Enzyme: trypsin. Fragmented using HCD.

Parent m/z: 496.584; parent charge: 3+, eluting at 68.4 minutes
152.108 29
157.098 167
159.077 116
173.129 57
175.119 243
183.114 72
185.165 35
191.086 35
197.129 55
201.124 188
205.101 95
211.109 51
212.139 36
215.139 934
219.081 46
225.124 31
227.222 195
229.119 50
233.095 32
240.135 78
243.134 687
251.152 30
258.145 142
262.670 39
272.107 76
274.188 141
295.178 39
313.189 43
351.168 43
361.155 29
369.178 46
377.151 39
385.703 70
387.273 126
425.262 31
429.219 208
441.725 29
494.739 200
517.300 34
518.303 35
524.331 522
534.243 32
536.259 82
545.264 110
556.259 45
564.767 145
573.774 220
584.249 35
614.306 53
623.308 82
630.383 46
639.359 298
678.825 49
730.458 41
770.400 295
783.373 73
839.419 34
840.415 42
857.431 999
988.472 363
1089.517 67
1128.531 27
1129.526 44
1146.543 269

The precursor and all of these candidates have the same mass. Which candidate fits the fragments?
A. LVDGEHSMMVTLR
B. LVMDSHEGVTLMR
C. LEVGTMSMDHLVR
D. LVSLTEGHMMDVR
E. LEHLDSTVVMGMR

Best fit: C

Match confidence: 0.99
Fragment assignments: 157.098 = VG internal | 159.077 = GT internal | 175.119 = y(1) | 191.086 = MS-CO internal | 201.124 = EV-CO internal | 205.101 = TM-CO internal | 211.109 = EV-H2O internal | 215.139 = a(2) | 219.081 = MS internal | 225.124 = b(2)-H2O | 229.119 = EV internal | 233.095 = TM internal | 240.135 = VGT-H2O internal | 243.134 = b(2) | 251.152 = HL internal | 258.145 = VGT internal | 262.670 = y(4)++ | 274.188 = y(2) | 377.151 = GTMS internal | 385.703 = y(6)++ | 387.273 = y(3) | 429.219 = y(7)++ | 494.739 = y(8)++ | 524.331 = y(4) | 536.259 = y(9)-H2O++ | 545.264 = y(9)++ | 564.767 = y(10)-H2O++ | 573.774 = y(10)++ | 614.306 = y(11)-H2O++ | 623.308 = y(11)++ | 639.359 = y(5) | 678.825 = y(12)-H2O++ | 770.400 = y(6) | 839.419 = y(7)-H2O | 857.431 = y(7) | 988.472 = y(8) | 1089.517 = y(9) | 1128.531 = y(10)-H2O | 1146.543 = y(10)